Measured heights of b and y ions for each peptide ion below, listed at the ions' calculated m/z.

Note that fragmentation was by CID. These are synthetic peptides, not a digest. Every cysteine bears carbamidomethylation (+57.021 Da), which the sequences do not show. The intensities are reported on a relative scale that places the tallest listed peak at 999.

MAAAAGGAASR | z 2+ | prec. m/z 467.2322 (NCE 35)
* 518.268   999 [y6+]
* 589.305   674 [y7+]
* 461.247   578 [y5+]
* 416.196   517 [b5+]
* 660.342   384 [y8+]
* 731.379   352 [y9+]
* 345.159   300 [b4+]
* 366.193   293 [y9++]
* 274.122   248 [b3+]
* 175.119   121 [y1+]
* 203.085   111 [b2+]
* 333.188   105 [y3+]
* 404.225   77 [y4+]
* 802.417   73 [y10+]
* 262.151   68 [y2+]
* 601.276   67 [b8+]
* 672.313   66 [b9+]
* 530.239   56 [b7+]
* 330.675   43 [y8++]
* 401.712   38 [y10++]
* 759.345   35 [b10+]
* 473.218   22 [b6+]
* 295.156   18 [y7++]
* 231.127   7 [y5++]

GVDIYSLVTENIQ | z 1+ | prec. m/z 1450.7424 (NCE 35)
* 1304.673   999 [b12+]
* 1191.589   148 [b11+]
* 1077.546   117 [b10+]
* 847.456   111 [b8+]
* 903.478   51 [y8+]
* 748.388   48 [b7+]
* 948.504   41 [b9+]
* 703.362   35 [y6+]
* 604.294   13 [y5+]
* 1066.542   13 [y9+]
* 816.446   12 [y7+]
* 548.271   8 [b5+]
* 1179.626   5 [y10+]
* 635.304   4 [b6+]
* 503.246   3 [y4+]
* 1294.652   3 [y11+]

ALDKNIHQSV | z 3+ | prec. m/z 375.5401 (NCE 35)
* 470.746   999 [y8++]
* 504.267   265 [b9++]
* 185.128   91 [b2+]
* 527.288   82 [y9++]
* 460.751   25 [b8++]
* 413.233   17 [y7++]
* 396.722   16 [b7++]
* 118.086   10 [y1+]
* 333.177   10 [y3+]
* 205.118   8 [y2+]
* 300.155   5 [b3+]
* 697.363   3 [y6+]
* 542.293   3 [b5+]
* 328.192   3 [b6++]
* 583.320   2 [y5+]
* 792.436   2 [b7+]
* 271.650   1 [b5++]
* 428.250   1 [b4+]
* 825.458   1 [y7+]
* 655.377   1 [b6+]
* 292.164   1 [y5++]

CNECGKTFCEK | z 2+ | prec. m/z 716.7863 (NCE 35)
* 684.302   999 [y5+]
* 1029.449   634 [y8+]
* 869.419   450 [y7+]
* 1158.492   344 [y9+]
* 583.254   341 [y4+]
* 404.123   312 [b3+]
* 636.771   257 [y10++]
* 436.186   246 [y3+]
* 1286.460   208 [b10+]
* 997.387   182 [b8+]
* 812.397   162 [y6+]
* 564.154   148 [b4+]
* 643.734   148 [b10++]
* 515.228   144 [y8++]
* 275.081   141 [b2+]
* 579.750   131 [y9++]
* 850.318   127 [b7+]
* 1157.417   124 [b9+]
* 749.271   109 [b6+]
* 621.176   104 [b5+]
* 276.155   94 [y2+]
* 1272.535   17 [y10+]
* 435.213   13 [y7++]

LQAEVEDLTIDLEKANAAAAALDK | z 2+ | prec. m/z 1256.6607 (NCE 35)
* 1400.738   999 [y14+]
* 1614.870   705 [y16+]
* 1285.711   701 [y13+]
* 1513.822   661 [y15+]
* 1727.954   584 [y17+]
* 1842.981   437 [y18+]
* 1172.627   390 [y12+]
* 1043.584   302 [y11+]
* 915.489   276 [y10+]
* 844.452   272 [y9+]
* 1183.608   269 [b23++]
* 1668.869   256 [b15+]
* 785.368   249 [b7+]
* 898.452   229 [b8+]
* 1996.023   224 [b19+]
* 588.335   219 [y6+]
* 1126.094   219 [b22++]
* 1136.089   190 [y22++]
* 1112.583   187 [b10+]
* 1200.119   175 [y23++]
* 730.409   175 [y8+]
* 864.481   166 [y17++]
* 1597.832   163 [b14+]
* 986.515   153 [y19++]
* 517.298   152 [y5+]
* 1036.050   141 [y20++]
* 1972.023   137 [y19+]
* 927.478   114 [b17++]
* 700.873   112 [y14++]
* 998.515   105 [b19++]
* 1853.949   104 [b17+]
* 1034.034   89 [b20++]
* 1924.986   84 [b18+]
* 446.261   81 [y4+]
* 541.298   77 [b5+]
* 670.341   76 [b6+]
* 659.372   73 [y7+]
* 921.994   64 [y18++]
* 757.415   48 [y15++]
* 1340.694   47 [b12+]
* 643.359   40 [y13++]
* 962.997   38 [b18++]
* 442.230   30 [b4+]
* 1069.552   23 [b21++]
* 375.224   20 [y3+]